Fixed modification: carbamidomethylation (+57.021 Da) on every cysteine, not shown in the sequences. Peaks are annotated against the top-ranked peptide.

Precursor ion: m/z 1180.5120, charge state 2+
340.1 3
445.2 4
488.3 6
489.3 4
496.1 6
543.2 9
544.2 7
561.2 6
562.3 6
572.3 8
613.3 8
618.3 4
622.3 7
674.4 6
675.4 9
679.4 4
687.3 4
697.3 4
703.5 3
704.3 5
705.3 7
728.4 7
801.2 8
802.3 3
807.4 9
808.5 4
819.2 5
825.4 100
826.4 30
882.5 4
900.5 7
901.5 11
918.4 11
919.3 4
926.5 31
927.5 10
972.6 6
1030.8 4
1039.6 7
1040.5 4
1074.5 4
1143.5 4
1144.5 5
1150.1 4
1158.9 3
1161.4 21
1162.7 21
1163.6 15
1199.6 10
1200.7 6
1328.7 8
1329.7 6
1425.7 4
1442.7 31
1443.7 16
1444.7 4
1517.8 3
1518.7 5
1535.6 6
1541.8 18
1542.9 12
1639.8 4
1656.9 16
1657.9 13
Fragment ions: [(572.3, "y5"), (728.4, "y7"), (825.4, "y8"), (926.5, "y9"), (1039.6, "y10"), (1199.6, "y11"), (1328.7, "y12"), (1442.7, "y13"), (1541.8, "y14"), (1656.9, "y15"), (445.2, "b5"), (704.3, "b7"), (819.2, "b8"), (918.4, "b9"), (1161.4, "b11"), (1535.6, "b14"), (807.4, "y8-H2O"), (1425.7, "y13-NH3"), (1639.8, "y15-NH3"), (340.1, "b4-H2O"), (687.3, "b7-NH3"), (801.2, "b8-H2O"), (900.5, "b9-H2O"), (901.5, "b9-NH3"), (1143.5, "b11-H2O"), (1144.5, "b11-NH3"), (1517.8, "b14-H2O"), (1518.7, "b14-NH3"), (826.4, "y8 M+1"), (919.3, "b9 M+1"), (927.5, "y9 M+1"), (1040.5, "y10 M+1"), (1200.7, "y11 M+1"), (1329.7, "y12 M+1"), (1443.7, "y13 M+1"), (1542.9, "y14 M+1"), (1657.9, "y15 M+1")]
Leading candidate: (+27.99)-GQSGSCVDVNECLTPGVCAHGK (0.60); or GQS(+27.99)GSCVDVNECLTPGVCAHGK (0.10)
The doubt is over which residue is modified.
Neutral mass: 2359.009 Da

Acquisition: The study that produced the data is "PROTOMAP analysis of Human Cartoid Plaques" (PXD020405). The origin of the sample is Homo sapiens. The study compares the proteome of ruptured (ulcerated) regions of human carotid atherosclerotic plaques with stable plaque tissue from the same specimens, using the PROTOMAP approach. Conditions of this sample: material: carotid atherosclerotic plaque tissue; clinical group: carotid atherosclerosis; method: SDS-PAGE in-gel tryptic digest, label-free LC-MS/MS; fraction: gel band 1. Proteins were cut into peptides with trypsin. The fragmentation method was CID. MS2 resolution: low (0.5 m/z tolerance).